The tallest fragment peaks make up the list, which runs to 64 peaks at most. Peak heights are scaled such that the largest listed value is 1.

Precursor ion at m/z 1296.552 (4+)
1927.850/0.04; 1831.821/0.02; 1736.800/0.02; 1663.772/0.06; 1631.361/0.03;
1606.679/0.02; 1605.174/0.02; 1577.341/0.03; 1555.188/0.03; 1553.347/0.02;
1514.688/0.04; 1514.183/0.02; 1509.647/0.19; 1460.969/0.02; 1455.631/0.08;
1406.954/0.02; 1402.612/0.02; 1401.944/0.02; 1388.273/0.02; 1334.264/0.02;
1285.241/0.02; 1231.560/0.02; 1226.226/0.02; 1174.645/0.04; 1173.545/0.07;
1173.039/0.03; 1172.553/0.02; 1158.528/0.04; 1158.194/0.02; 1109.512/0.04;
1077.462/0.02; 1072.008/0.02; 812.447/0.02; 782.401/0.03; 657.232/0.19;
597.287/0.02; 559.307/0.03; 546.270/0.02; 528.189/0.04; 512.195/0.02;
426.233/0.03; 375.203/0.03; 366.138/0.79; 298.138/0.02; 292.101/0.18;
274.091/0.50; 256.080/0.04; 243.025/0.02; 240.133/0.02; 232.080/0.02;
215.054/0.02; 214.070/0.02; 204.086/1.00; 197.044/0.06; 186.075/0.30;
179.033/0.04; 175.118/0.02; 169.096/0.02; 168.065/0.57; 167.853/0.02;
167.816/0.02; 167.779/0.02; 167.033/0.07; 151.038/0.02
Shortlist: not identified
Neutral mass: 5182.179 Da

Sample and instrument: Digestion was done with trypsin. For these spectra the fragmentation method was HCD.